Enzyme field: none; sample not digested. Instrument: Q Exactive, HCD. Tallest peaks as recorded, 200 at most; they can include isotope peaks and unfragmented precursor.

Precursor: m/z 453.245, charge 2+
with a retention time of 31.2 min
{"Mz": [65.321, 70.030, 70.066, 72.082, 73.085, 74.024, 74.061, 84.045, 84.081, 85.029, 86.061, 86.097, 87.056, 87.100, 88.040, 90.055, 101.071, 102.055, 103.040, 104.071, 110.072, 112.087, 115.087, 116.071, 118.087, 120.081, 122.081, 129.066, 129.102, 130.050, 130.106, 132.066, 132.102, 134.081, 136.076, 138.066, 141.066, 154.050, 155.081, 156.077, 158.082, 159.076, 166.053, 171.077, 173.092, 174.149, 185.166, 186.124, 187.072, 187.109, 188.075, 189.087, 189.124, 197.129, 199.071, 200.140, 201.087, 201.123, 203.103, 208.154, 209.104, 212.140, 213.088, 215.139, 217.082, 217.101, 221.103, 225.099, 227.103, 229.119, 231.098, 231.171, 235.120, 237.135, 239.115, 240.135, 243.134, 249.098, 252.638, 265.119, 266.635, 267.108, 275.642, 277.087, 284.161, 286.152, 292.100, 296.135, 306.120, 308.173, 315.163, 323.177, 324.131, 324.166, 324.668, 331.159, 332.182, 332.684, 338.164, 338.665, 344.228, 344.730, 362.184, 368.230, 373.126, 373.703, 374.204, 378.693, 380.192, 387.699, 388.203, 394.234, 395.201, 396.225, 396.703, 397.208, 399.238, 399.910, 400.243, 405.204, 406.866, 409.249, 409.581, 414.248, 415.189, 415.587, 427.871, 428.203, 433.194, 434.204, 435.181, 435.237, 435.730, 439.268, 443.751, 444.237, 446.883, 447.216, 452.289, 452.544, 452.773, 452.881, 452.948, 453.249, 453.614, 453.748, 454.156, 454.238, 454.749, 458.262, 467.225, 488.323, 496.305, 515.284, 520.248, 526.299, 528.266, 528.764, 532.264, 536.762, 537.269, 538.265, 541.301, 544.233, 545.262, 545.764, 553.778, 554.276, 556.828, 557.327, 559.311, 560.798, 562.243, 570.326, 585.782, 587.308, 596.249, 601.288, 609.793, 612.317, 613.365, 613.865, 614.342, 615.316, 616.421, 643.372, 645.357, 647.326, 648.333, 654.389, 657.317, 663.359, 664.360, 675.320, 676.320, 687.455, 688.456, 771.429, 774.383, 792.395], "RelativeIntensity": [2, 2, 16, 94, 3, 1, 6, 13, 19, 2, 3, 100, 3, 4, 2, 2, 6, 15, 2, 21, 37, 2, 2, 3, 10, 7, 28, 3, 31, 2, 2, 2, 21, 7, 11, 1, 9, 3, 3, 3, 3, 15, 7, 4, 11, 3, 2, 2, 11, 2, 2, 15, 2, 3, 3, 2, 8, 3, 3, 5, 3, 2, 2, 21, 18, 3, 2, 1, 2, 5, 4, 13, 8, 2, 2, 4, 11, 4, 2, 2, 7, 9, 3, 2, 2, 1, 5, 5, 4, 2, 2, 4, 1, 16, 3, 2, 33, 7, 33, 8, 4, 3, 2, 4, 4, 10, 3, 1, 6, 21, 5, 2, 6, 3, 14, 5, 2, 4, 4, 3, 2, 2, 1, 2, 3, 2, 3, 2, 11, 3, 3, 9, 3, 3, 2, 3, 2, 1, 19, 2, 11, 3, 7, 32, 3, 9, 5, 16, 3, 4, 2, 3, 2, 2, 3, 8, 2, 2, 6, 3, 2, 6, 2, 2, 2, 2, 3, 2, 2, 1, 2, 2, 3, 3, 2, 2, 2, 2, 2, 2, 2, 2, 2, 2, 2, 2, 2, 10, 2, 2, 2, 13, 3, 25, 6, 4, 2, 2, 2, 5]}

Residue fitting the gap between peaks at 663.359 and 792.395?
The distance between the peaks is 129.036, which fits the residue mass of glutamate (E), 129.043.

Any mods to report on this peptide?
No.

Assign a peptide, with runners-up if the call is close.
LEHSAHVL
P(correct): 99%

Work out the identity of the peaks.
ion	m/z
y1	132.102
y2	231.171
y3	368.230
y4	439.268
y5	526.299
y6	663.359
y6(2+)	332.182
y7	792.395
y7(2+)	396.703
b2	243.134
b3	380.192
b4	467.225
b5	538.265
b6	675.320
b6(2+)	338.164
b7	774.383
b7(2+)	387.699
y6-H2O(2+)	323.177
b3-H2O	362.184
b5-H2O	520.248
b6-H2O	657.317
b7-H2O(2+)	378.693
a2	215.139
a6	647.326
parent-H2O(2+)	444.237
parent(2+)	453.249
int. SA-H2O	141.066
int. SA	159.076
int. AH	209.104
int. HS	225.099
int. HV	237.135
int. EH-CO	239.115
int. EH-H2O	249.098
int. EH	267.108
int. HSA	296.135
int. AHV	308.173
int. SAHV	395.201
int. HSAH	433.194
imm(V)	72.082
imm(E-H2O)	84.045
imm(L/I)	86.097
imm(E)	102.055
imm(H)	110.072
imm(V)+i	73.085
imm(L/I)+i	87.100
y6(2+)+i	332.684
b6(2+)+i	338.665
b7(2+)+i	388.203
y7(2+)+i	397.208
parent(2+)+i	453.748
a6+i	648.333
y6+i	664.360
b6+i	676.320

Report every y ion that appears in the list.
y1, y2, y3, y4, y5, y6 and y7.

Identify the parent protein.
Poly [ADP-ribose] polymerase 1 (PARP1, P09874), residues 539 to 546.

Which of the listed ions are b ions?
b2, b3, b4, b5, b6 and b7.

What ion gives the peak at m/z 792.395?
m/z 792.395 is identified as y7, representing the last 7 residues (EHSAHVL), charge 1+.